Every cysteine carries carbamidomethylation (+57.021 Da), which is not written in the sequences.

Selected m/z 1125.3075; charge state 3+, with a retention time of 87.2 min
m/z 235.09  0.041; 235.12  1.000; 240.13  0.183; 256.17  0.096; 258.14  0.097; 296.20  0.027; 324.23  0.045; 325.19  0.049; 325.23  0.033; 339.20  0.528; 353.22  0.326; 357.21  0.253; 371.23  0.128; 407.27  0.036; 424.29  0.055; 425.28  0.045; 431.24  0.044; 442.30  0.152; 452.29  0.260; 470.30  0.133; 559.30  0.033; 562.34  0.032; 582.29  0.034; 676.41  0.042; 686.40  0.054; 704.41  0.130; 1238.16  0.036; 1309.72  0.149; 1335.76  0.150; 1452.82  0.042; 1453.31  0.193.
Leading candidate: VGVTIPHPVQGEAAAGVVLLRPASAGTGVIAGGPVR
Conf.: 60%
Peak annotations:
m/z 235.09  0.041 ?; 235.12  1.000 internal PH; 240.13  0.183 internal GVT-H2O; 256.17  0.096 b3; 258.14  0.097 internal GVT; 296.20  0.027 ?; 324.23  0.045 ?; 325.19  0.049 internal PVQ; 325.23  0.033 ?; 339.20  0.528 b4-H2O; 353.22  0.326 ?; 357.21  0.253 b4; 371.23  0.128 internal GVTI; 407.27  0.036 ?; 424.29  0.055 ?; 425.28  0.045 ?; 431.24  0.044 internal PHPV; 442.30  0.152 a5; 452.29  0.260 b5-H2O; 470.30  0.133 b5; 559.30  0.033 internal PHPVQ; 562.34  0.032 ?; 582.29  0.034 internal PVQGEA; 676.41  0.042 a7; 686.40  0.054 b7-H2O; 704.41  0.130 b7; 1238.16  0.036 ?; 1309.72  0.149 y15; 1335.76  0.150 y29++; 1452.82  0.042 y31++; 1453.31  0.193 ?.

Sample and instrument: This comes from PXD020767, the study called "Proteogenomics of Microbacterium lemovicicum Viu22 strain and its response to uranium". Derived from Microbacterium sp. LEw-1055. Experimental condition: strain: Viu22. Proteolytic enzyme: trypsin. The mass spectrometer was Q Exactive HF.